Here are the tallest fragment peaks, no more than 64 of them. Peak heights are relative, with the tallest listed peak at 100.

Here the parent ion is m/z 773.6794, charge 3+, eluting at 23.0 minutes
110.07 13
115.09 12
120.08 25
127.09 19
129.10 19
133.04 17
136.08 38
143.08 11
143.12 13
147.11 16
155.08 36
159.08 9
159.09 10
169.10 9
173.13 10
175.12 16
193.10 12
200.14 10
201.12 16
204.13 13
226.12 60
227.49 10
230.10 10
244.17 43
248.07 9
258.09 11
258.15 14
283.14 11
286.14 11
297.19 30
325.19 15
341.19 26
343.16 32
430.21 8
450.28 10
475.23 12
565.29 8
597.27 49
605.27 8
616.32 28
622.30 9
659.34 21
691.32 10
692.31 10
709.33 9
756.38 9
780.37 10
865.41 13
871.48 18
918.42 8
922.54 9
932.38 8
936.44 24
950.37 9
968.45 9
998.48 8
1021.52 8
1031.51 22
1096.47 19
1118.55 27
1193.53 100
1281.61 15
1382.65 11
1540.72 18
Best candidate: AAANFFSASC[Carbamidomethyl]VPC[Carbamidomethyl]AD[Carbamidomethyl]QSSFPK (favoured, 70%)
Precursor neutral mass: 2318.016 Da
Matched peaks: y1 +K = 147.11, y2 +P = 244.17, y5 +SSF = 565.29, y7 +D[Carbamidomethyl]Q = 865.41, y8 +A = 936.44, y9 +C[Carbamidomethyl] = 1096.47, y10 +P = 1193.53, y10^2 = 597.27, b2 +AA = 143.08, b5 +ANF = 475.23, b6 +F = 622.30, b7 +S = 709.33, b8 +A = 780.37, y1-18 = 129.10, y8-18 = 918.42, b6-17 = 605.27, b7-18 = 691.32, b7-17 = 692.31, a2 = 115.09, F immonium = 120.08, C(cam) immonium = 133.04

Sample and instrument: Sample source (organism): Homo sapiens. The protease used was trypsin. Acquisition: HCD on Q Exactive HF.